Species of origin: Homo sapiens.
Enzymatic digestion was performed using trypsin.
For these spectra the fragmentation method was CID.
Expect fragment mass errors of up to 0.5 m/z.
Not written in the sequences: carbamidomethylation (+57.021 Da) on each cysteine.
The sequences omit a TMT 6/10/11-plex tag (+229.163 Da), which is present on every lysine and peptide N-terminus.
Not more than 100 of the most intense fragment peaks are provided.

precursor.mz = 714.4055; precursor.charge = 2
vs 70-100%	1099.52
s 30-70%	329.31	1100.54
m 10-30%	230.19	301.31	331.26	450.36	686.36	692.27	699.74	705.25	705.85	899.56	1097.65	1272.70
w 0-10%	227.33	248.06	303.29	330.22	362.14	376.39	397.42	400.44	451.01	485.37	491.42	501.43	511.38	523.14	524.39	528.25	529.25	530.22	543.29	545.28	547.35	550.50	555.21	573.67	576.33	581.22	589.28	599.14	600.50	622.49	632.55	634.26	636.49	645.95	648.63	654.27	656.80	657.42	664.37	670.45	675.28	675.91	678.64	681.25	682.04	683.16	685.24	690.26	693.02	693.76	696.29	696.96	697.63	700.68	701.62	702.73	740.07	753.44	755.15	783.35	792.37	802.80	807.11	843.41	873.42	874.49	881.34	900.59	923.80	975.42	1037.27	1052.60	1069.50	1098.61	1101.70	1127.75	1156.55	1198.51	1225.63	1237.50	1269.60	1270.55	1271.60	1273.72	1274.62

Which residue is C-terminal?
Arginine, R.

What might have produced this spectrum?
VPEVVQTSSPR
Match confidence: 0.99

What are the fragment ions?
{"a1": 301.31, "b1": 329.31, "y5-H2O": 529.25, "y5": 547.35, "b3": 555.21, "b4-H2O": 636.49, "b4": 654.27, "y6": 675.28, "precursor-H2O^2": 705.25, "b5": 753.44, "y8": 873.42, "y8 iso1": 874.49, "b8-NH3": 1052.60, "b8": 1069.50, "y10": 1099.52, "y10 iso1": 1100.54, "b9": 1156.55}

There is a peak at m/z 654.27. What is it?
m/z 654.27: b4, the first 4 residues (VPEV), charge 1+.

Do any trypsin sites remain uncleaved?
No.

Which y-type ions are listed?
y5, y6, y8 and y10.

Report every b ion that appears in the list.
b1, b3, b4, b5, b8 and b9.